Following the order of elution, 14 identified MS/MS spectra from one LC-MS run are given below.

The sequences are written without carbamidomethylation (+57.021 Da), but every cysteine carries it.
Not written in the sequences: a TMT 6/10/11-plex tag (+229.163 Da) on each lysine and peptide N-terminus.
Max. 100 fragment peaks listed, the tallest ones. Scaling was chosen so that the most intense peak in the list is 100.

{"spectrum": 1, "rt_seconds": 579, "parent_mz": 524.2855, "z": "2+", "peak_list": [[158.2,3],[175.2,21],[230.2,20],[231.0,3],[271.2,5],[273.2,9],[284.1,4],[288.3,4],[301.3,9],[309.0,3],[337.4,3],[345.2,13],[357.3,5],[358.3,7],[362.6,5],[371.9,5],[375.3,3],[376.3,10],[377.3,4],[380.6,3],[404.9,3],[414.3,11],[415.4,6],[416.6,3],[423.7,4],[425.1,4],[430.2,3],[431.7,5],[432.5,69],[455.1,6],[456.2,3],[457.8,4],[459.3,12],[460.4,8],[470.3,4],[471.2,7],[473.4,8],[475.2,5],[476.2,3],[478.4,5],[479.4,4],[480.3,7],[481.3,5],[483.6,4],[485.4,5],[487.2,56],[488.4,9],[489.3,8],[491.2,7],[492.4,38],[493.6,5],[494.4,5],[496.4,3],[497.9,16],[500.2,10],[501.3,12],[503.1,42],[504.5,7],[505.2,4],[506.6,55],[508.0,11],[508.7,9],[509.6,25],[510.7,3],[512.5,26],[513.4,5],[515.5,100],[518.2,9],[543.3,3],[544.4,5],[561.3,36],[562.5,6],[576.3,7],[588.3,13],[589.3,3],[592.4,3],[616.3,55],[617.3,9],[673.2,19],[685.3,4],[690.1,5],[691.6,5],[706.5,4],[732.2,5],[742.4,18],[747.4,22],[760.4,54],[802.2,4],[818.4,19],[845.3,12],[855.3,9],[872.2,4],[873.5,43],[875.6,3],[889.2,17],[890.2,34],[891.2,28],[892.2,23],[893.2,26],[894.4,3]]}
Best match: AGEEGSIR, 99%
Modified residues: only the fixed ones | Backbone bonds with an ion: 6 of 7
What each peak is:
mz,ion
175.2,y1
288.3,y2
375.3,y3
432.5,y4
561.3,y5
747.4,y7
301.3,b1
487.2,b3
616.3,b4
760.4,b6
873.5,b7
158.2,y1-NH3
271.2,y2-NH3
414.3,y4-H2O
543.3,y5-H2O
742.4,b6-H2O
273.2,a1
459.3,a3
673.2,b5 or y6-NH3
515.5,precursor-H2O++
488.4,b3 isotope
562.5,y5 isotope
617.3,b4 isotope

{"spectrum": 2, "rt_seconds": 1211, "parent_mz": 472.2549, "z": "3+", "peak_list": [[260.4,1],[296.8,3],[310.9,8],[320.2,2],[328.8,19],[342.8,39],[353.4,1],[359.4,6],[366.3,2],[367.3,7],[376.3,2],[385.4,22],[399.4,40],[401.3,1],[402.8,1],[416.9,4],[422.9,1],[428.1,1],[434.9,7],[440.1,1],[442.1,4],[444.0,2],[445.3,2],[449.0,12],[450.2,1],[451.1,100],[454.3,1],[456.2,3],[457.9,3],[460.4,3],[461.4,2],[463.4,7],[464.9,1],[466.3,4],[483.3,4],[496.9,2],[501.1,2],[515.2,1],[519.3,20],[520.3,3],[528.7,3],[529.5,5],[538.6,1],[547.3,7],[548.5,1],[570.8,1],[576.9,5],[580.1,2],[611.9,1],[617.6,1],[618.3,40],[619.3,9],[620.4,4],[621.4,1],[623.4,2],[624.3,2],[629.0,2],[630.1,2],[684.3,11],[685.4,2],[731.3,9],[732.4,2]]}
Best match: VAM[+15.9949]HLVCPSR, 99%
Modified residues: oxidation on M3 | Backbone bonds with an ion: 5 of 9
What each peak is:
mz,ion
618.3,y5
731.3,y6
366.3,y6++
434.9,y7++
547.3,b3
684.3,b4
342.8,b4++
399.4,b5++
449.0,b6++
528.7,b7++
519.3,y4 or a3
548.5,b3 isotope
619.3,y5 isotope
685.4,b4 isotope
732.4,y6 isotope

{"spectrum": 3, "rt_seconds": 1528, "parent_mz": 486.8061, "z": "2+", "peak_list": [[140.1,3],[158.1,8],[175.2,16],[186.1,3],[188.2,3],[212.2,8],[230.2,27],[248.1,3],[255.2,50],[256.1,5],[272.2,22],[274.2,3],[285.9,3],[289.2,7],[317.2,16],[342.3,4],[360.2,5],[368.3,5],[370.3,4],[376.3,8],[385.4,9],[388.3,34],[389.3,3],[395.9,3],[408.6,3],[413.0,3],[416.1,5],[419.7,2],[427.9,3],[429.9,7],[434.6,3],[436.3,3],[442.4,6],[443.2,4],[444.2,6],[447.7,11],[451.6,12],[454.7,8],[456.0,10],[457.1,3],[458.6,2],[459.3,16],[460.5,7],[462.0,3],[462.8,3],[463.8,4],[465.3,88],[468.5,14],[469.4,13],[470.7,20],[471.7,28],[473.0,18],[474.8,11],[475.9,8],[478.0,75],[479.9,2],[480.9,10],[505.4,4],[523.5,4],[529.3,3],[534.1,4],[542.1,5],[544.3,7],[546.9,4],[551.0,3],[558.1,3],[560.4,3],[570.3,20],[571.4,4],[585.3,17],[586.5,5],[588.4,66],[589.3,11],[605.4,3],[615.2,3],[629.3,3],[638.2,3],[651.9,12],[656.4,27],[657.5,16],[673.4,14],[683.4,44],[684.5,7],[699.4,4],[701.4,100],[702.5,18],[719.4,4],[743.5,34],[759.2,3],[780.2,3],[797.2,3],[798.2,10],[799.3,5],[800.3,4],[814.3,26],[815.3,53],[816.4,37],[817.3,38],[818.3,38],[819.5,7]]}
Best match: SAVTLPR, 95%
Modified residues: only the fixed ones | Backbone bonds with an ion: 5 of 6
What each peak is:
mz,ion
175.2,y1
272.2,y2
385.4,y3
585.3,y5
656.4,y6
317.2,b1
388.3,b2
588.4,b4
701.4,b5
158.1,y1-NH3
370.3,b2-H2O
570.3,b4-H2O
683.4,b5-H2O
289.2,a1
360.2,a2
459.3,a3
478.0,precursor-H2O++
389.3,b2 isotope
571.4,b4-H2O isotope
586.5,y5 isotope
589.3,b4 isotope
684.5,b5-H2O isotope
702.5,b5 isotope

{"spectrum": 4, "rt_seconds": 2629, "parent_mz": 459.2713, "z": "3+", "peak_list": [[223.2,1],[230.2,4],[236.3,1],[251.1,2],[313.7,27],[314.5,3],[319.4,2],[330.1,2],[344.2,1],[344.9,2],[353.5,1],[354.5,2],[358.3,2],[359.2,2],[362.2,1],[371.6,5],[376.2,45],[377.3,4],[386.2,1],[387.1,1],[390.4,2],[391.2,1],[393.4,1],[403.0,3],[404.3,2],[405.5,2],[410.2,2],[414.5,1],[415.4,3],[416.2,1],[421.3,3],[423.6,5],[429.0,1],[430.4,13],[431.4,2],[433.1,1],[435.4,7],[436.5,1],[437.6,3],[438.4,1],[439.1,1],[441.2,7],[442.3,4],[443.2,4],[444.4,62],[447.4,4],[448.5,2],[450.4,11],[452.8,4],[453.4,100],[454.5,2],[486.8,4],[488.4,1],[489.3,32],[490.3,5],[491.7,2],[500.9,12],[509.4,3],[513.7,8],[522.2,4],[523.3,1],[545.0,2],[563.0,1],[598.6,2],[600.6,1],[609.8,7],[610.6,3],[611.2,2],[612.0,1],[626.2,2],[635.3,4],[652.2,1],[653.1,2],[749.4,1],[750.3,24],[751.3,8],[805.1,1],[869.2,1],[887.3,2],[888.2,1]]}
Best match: EYIDHLK, 99%
Modified residues: only the fixed ones | Backbone bonds with an ion: 6 of 6
What each peak is:
mz,ion
376.2,y1
489.3,y2
313.7,y3++
509.4,y6++
522.2,b2
635.3,b3
750.3,b4
444.4,b5++
500.9,b6++
453.4,precursor-H2O+++
377.3,y1 isotope
490.3,y2 isotope
523.3,b2 isotope
751.3,b4 isotope

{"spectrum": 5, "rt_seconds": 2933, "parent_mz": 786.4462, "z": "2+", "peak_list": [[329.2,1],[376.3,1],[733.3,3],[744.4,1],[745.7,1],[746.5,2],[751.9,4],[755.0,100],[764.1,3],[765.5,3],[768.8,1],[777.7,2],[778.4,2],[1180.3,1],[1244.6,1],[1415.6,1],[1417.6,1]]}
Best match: VYSQLTM[+15.9949]QK, 90%
Modified residues: oxidation on M7 | Backbone bonds with an ion: 2 of 8
What each peak is:
mz,ion
376.3,y1
329.2,b1

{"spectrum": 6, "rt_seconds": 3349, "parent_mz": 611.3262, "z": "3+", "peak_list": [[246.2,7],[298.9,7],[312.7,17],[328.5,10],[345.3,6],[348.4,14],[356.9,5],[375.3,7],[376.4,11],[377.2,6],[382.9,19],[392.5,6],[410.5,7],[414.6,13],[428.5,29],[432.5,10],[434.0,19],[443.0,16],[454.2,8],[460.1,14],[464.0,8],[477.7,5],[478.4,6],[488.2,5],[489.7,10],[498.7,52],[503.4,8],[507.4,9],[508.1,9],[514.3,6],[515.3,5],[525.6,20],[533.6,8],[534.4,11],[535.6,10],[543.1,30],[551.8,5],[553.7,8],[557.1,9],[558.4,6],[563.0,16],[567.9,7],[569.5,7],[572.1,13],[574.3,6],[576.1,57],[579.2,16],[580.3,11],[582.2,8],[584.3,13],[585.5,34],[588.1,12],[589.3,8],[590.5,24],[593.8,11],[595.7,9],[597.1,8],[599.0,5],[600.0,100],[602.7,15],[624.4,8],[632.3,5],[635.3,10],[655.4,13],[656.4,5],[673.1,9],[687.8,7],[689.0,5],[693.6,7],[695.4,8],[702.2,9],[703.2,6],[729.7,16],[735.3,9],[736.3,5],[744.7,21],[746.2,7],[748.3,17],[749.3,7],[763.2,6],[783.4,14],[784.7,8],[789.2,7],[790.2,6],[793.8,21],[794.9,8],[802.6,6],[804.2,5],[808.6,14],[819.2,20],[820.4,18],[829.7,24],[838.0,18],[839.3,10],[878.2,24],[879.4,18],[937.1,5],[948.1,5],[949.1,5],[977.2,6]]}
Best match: LQLAQTEACQDVAR, 90%
Modified residues: only the fixed ones | Backbone bonds with an ion: 10 of 13
What each peak is:
mz,ion
246.2,y2
345.3,y3
460.1,y4
588.1,y5
748.3,y6
584.3,b3
655.4,b4
783.4,b5
507.4,b7++
543.1,b8++
744.7,b11++
793.8,b12++
829.7,b13++
498.7,b7-H2O++
656.4,b4 isotope
749.3,y6 isotope

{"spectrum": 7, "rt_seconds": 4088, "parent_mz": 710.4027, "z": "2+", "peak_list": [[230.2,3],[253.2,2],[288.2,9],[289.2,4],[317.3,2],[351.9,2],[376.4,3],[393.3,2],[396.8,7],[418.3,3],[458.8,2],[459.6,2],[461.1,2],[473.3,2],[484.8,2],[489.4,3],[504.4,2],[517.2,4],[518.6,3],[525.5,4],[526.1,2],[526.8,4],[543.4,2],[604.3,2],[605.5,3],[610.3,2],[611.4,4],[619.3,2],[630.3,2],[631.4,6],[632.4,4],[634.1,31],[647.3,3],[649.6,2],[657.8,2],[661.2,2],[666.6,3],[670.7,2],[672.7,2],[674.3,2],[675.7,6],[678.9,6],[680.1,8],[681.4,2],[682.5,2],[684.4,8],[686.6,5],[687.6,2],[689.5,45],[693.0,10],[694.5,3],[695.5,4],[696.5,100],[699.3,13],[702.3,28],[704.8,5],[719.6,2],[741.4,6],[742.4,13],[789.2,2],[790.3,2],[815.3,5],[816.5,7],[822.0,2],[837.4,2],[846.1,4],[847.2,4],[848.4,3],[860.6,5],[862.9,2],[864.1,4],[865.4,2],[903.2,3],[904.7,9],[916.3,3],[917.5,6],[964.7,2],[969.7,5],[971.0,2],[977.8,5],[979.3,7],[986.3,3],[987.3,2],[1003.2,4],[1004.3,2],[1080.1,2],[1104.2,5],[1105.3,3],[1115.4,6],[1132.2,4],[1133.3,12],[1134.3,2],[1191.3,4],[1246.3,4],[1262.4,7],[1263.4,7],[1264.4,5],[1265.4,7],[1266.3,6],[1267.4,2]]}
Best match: STVNALTSELR, 90%
Modified residues: only the fixed ones | Backbone bonds with an ion: 7 of 10
What each peak is:
mz,ion
288.2,y2
504.4,y4
317.3,b1
418.3,b2
517.2,b3
631.4,b4
702.3,b5
684.4,b5-H2O
489.4,a3

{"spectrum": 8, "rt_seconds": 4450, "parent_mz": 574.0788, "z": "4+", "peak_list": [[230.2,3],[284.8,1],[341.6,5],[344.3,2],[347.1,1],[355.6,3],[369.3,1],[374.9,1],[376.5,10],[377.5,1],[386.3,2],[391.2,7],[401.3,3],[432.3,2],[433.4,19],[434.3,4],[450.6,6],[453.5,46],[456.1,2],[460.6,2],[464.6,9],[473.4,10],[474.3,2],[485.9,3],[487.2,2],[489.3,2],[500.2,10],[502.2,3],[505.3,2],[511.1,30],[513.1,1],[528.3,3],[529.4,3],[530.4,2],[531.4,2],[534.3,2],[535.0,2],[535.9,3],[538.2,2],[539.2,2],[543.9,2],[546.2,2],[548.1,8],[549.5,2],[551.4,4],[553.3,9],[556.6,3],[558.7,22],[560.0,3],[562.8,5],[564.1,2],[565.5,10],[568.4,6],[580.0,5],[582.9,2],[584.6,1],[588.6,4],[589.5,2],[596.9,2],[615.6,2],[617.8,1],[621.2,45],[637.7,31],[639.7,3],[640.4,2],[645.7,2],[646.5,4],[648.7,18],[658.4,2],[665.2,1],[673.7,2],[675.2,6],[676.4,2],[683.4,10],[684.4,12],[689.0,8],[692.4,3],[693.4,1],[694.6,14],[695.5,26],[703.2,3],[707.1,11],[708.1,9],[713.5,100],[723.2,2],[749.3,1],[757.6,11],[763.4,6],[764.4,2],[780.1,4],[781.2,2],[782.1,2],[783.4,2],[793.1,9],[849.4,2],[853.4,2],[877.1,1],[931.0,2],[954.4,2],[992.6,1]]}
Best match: RPLLAFACDDKDGK, 99%
Modified residues: only the fixed ones | Backbone bonds with an ion: 10 of 13
What each peak is:
mz,ion
376.5,y1
433.4,y2
453.5,y4++
511.1,y5++
648.7,y7++
757.6,y9++
793.1,y10++
386.3,b1
464.6,b6++
500.2,b7++
580.0,b8++
637.7,b9++
621.2,b12+++
377.5,y1 isotope
434.3,y2 isotope

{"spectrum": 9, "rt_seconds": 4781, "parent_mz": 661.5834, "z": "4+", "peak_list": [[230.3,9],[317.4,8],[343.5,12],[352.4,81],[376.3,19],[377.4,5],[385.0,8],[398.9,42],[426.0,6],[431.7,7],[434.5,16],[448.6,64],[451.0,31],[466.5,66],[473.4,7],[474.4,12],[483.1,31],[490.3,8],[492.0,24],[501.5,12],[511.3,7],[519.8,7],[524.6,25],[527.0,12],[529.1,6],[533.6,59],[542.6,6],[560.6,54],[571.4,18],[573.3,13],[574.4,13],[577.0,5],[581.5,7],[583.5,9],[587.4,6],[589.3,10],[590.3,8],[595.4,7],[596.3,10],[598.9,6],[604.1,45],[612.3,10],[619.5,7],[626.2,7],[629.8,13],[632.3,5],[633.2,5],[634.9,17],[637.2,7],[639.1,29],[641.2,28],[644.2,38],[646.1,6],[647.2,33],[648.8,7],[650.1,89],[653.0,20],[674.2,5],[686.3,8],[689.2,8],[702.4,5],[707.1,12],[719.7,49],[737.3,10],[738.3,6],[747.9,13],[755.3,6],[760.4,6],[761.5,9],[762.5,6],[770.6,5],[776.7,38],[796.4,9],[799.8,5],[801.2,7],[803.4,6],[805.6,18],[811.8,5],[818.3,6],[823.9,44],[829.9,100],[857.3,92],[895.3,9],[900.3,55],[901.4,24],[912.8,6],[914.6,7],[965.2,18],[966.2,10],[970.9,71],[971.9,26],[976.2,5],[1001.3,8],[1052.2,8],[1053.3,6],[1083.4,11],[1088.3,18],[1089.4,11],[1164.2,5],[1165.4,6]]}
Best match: SPCYIDKDCDLDIVCRR, 99%
Modified residues: only the fixed ones | Backbone bonds with an ion: 8 of 16
What each peak is:
mz,ion
352.4,y5++
466.5,y7++
604.1,y9++
560.6,y11+++
1164.2,y16++
776.7,y16+++
317.4,b1
574.4,b3
737.3,b4
719.7,b8++
857.3,b10++
970.9,b12++
823.9,b16+++
573.3,y4-NH3
738.3,b4 isotope

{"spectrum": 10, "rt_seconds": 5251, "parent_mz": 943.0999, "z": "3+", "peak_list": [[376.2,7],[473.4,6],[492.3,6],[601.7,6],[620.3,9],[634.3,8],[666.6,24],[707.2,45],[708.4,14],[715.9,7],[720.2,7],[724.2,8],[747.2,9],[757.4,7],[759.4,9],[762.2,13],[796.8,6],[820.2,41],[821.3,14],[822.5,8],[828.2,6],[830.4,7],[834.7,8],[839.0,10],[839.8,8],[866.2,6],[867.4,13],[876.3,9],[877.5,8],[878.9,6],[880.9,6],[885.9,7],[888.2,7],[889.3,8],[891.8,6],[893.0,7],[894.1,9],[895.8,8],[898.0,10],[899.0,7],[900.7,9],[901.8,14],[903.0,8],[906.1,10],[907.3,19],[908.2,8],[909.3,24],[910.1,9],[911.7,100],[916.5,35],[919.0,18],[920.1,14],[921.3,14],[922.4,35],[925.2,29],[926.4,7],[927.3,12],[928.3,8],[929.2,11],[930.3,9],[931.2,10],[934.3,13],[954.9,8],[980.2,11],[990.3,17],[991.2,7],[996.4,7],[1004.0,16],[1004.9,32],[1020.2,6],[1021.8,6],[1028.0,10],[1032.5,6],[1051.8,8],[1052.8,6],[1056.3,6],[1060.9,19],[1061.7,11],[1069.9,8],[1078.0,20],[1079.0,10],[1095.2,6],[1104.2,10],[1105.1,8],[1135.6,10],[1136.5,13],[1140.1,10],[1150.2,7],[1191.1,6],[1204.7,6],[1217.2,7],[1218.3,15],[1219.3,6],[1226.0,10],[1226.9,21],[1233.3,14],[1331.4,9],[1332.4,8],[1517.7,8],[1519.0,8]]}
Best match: CMLQNNNNLDACCAVLSQESTR, 99%
Modified residues: only the fixed ones | Backbone bonds with an ion: 12 of 21
What each peak is:
mz,ion
492.3,y4
620.3,y5
707.2,y6
820.2,y7
634.3,b3
762.2,b4
876.3,b5
1218.3,b8
1331.4,b9
1517.7,b11
759.4,b11++
954.9,b14++
1004.9,b15++
1060.9,b16++
1233.3,b19++
990.3,y9 or b6
1104.2,b7 or b17++
708.4,y6 isotope
821.3,y7 isotope
1332.4,b9 isotope

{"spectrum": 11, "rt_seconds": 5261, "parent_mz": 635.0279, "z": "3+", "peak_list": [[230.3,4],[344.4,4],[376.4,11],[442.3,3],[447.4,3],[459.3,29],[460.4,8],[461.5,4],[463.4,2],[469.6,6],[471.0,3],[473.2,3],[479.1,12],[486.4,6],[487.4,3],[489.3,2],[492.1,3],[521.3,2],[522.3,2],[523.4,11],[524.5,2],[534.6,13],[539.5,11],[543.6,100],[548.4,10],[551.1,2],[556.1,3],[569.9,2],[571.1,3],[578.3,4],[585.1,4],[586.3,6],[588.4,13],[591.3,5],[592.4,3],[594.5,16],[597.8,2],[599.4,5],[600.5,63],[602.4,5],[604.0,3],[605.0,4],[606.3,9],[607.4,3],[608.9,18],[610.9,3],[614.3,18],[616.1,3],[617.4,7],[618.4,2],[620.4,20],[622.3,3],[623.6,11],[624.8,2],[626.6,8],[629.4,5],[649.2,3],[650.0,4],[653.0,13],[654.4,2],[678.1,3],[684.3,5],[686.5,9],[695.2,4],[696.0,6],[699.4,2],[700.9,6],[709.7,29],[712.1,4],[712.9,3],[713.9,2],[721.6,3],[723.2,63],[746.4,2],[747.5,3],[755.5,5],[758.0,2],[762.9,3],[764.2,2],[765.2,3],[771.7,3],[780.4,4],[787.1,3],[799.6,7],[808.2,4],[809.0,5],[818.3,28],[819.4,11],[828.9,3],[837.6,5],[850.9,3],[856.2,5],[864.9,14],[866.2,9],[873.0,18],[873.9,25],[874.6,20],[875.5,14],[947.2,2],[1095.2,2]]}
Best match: NDFPDEKIPTLR, 99%
Modified residues: only the fixed ones | Backbone bonds with an ion: 8 of 11
What each peak is:
mz,ion
486.4,y4
599.4,y5
479.1,y6++
543.6,y7++
600.5,y8++
723.2,y10++
459.3,b2
606.3,b3
818.3,b5
653.0,b7++
709.7,b8++
864.9,b11++
588.4,b3-H2O
578.3,a3
460.4,b2 isotope
607.4,b3 isotope
819.4,b5 isotope

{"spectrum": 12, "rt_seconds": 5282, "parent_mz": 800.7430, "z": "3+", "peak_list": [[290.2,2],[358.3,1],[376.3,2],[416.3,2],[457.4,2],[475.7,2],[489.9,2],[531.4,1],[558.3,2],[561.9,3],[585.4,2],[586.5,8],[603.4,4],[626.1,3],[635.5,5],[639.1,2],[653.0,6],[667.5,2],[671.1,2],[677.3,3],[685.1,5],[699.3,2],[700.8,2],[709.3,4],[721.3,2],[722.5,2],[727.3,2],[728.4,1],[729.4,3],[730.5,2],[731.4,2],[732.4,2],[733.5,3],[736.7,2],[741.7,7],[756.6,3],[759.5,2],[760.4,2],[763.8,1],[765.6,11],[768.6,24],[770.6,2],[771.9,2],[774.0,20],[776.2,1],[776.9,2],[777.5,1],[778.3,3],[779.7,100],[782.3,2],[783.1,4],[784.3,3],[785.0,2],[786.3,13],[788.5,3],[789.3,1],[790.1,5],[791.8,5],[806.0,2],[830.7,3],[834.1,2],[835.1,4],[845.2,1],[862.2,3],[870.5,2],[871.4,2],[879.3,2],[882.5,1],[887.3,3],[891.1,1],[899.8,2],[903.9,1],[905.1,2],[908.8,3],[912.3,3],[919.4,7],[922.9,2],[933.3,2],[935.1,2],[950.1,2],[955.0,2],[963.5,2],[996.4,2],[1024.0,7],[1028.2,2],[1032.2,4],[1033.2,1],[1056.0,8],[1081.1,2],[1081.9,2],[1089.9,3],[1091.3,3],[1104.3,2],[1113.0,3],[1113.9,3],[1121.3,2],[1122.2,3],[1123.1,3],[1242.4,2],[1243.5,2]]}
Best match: DKEFGSM[+15.9949]VLELNASDDR, 90%
Modified residues: oxidation on M7 | Backbone bonds with an ion: 4 of 16
What each peak is:
mz,ion
677.3,y6
806.0,b10++
955.0,b13++
1056.0,b15++

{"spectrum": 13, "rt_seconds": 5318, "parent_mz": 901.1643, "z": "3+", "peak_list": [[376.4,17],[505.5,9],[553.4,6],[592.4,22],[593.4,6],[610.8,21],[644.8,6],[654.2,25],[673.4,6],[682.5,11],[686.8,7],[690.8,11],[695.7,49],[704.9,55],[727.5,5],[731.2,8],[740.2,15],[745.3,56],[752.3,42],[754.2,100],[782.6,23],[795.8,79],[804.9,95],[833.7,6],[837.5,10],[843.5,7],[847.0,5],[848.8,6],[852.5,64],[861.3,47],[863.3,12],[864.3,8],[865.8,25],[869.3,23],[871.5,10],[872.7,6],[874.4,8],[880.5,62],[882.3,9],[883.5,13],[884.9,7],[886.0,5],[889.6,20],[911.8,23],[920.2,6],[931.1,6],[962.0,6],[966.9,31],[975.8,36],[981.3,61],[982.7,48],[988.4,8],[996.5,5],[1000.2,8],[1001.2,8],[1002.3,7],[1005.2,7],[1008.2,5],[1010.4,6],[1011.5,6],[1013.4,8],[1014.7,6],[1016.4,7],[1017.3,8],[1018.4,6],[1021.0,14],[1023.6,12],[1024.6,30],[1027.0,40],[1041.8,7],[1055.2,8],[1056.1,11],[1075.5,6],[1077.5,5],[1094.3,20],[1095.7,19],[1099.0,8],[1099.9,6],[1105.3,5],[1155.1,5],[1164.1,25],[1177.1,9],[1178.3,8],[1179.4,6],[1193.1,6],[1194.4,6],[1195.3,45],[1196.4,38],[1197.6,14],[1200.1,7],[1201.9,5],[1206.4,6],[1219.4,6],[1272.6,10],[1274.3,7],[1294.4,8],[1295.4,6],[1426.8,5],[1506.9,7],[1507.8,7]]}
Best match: KGGGISFNSTVTLTQCSEK, 99%
Modified residues: only the fixed ones | Backbone bonds with an ion: 14 of 18
What each peak is:
mz,ion
376.4,y1
505.5,y2
592.4,y3
752.3,y4
880.5,y5
981.3,y6
1094.3,y7
1195.3,y8
1001.2,y16++
871.5,b5
553.4,b7++
610.8,b8++
654.2,b9++
704.9,b10++
1506.9,b11
754.2,b11++
804.9,b12++
861.3,b13++
911.8,b14++
975.8,b15++
1099.0,b17++
1164.1,b18++
673.4,a3
863.3,y5-NH3 or y13-H2O++
593.4,y3 isotope
1196.4,y8 isotope
1507.8,b11 isotope

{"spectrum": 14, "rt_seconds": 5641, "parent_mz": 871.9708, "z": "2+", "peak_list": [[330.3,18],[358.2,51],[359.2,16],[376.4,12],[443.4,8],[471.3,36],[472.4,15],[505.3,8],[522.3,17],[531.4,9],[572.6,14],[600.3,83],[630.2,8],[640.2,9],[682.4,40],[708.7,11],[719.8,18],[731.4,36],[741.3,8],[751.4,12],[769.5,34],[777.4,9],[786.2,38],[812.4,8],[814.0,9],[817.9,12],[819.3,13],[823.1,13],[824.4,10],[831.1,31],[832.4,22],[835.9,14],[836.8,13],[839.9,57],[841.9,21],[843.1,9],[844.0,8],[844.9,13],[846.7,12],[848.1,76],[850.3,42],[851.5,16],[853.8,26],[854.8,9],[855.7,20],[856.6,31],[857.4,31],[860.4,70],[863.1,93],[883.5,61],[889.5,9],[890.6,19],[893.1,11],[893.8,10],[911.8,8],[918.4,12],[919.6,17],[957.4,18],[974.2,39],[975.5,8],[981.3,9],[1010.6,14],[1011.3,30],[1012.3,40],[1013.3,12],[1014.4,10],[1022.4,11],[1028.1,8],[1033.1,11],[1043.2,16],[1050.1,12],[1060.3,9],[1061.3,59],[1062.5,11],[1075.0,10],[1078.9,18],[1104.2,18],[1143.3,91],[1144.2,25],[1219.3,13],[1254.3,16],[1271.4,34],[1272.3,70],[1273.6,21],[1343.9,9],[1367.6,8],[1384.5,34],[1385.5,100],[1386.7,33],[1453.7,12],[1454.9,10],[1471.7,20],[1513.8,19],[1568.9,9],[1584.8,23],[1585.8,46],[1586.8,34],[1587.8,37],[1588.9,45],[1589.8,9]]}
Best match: QLEMENSPLLSPR, 99%
Modified residues: only the fixed ones | Backbone bonds with an ion: 10 of 12
What each peak is:
mz,ion
682.4,y6
769.5,y7
883.5,y8
1012.3,y9
1143.3,y10
1272.3,y11
1385.5,y12
358.2,b1
471.3,b2
600.3,b3
731.4,b4
860.4,b5
974.2,b6
1061.3,b7
1271.4,b9
1384.5,b10
1471.7,b11
957.4,b6-NH3
1453.7,b11-H2O
330.3,a1
443.4,a2
832.4,a5
863.1,precursor-H2O++
1013.3,y9 isotope
1144.2,y10 isotope
1386.7,y12 isotope
1454.9,b11-H2O isotope

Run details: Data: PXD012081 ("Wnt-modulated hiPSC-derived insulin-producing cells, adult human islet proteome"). Species of origin: Homo sapiens. Sample details: run type: fraction series; material: hiPSC-derived pancreatic endocrine cells and adult pancreatic islets (mixed in TMT pool); extract: basic pH reversed-phase peptide fraction. The digesting enzyme was trypsin. How were the spectra acquired? On Orbitrap Fusion, using CID. MS2 resolution: low (0.5 m/z tolerance).